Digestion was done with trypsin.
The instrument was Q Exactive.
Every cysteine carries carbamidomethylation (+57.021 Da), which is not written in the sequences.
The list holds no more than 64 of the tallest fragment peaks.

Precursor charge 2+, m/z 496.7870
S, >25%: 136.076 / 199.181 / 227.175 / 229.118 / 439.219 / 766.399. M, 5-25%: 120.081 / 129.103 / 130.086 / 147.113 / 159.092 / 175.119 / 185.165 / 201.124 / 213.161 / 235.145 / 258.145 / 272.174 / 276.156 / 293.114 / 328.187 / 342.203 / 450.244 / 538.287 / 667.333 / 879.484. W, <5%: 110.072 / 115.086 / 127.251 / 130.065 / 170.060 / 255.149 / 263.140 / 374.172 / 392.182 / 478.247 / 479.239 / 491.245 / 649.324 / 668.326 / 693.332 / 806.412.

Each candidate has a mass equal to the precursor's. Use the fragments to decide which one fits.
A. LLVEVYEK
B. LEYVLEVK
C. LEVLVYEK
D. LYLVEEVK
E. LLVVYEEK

A, namely LLVEVYEK. Compare the matched b and y ions: 8 for A, 2 for B, 6 for C, 2 for D and 6 for E.

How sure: 99%
Assigned peaks: 129.103 y1-18, 130.086 y1-17, 136.076 Imm-Y, 147.113 y1, 185.165 internal LV-28, 199.181 a2, 201.124 internal VE-28, 213.161 internal LV, 227.175 b2, 229.118 internal VE, 235.145 internal VY-28, 258.145 y2-18, 263.140 internal VY, 276.156 y2, 293.114 internal YE, 328.187 internal VEV, 342.203 internal LVE, 374.172 internal EVY-18, 392.182 internal EVY, 439.219 y3, 538.287 y4, 649.324 y5-18, 667.333 y5, 766.399 y6, 879.484 y7